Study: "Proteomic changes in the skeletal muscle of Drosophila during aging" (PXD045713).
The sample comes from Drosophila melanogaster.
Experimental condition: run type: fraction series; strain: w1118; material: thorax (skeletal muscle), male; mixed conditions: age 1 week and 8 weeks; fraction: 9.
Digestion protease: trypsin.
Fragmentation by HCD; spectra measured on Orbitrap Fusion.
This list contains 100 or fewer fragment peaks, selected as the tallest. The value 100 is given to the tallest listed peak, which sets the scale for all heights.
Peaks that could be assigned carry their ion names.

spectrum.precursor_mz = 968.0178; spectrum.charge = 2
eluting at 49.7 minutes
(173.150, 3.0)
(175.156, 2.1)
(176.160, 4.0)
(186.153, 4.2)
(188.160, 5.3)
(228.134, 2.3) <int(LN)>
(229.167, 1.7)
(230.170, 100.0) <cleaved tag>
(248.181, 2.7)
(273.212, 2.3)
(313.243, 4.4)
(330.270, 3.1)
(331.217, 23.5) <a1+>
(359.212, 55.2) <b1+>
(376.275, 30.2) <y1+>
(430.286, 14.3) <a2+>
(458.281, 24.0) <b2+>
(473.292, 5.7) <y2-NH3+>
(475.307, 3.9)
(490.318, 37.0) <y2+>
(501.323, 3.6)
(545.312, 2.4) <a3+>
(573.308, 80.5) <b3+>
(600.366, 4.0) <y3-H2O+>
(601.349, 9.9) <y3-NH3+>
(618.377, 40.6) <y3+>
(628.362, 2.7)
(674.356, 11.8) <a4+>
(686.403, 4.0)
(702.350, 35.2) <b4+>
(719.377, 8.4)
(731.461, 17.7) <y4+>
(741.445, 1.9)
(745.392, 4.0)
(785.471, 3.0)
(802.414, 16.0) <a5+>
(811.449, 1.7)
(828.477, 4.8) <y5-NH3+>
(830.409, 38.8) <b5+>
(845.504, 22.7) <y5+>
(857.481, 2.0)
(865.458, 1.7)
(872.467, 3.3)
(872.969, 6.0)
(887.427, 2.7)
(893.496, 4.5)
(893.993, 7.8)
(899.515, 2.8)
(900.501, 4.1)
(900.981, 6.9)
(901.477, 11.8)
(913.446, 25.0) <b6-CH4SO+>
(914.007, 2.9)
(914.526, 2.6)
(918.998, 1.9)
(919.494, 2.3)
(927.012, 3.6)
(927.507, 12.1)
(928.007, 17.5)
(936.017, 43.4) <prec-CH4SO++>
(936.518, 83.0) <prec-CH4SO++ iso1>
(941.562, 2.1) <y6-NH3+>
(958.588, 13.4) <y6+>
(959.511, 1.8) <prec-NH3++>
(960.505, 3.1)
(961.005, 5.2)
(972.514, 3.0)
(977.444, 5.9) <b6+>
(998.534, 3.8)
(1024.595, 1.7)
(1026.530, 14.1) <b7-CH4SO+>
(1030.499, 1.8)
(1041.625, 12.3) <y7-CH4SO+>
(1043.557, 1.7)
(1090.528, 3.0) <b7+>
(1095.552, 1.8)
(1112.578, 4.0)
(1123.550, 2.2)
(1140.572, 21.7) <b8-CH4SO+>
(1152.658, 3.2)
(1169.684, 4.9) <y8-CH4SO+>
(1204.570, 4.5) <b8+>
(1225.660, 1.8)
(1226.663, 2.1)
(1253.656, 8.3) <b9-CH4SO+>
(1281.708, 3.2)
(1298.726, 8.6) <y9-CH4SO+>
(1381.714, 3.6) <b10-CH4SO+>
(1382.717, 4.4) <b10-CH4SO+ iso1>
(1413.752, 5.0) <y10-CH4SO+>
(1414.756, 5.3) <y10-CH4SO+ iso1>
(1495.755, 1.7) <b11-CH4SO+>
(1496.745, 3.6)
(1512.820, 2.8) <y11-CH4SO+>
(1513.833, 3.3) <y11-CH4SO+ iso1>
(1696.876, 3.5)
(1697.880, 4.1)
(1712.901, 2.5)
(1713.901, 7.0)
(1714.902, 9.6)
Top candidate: (+229.16)-EVDEQM(+15.99)LNIQNK(+229.16) (prob. 99%)
Modified residues: a TMT 6/10/11-plex tag on the N-terminus, oxidation on M6 and a TMT 6/10/11-plex tag on K12
Formula: C76[13C]8H141N19[15N]2O28S
Monoisotopic mass: 1934.0185 Da
Explained intensity: 79%
Bond coverage: 11 of 11
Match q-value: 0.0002
Observed mass: 1934.021 Da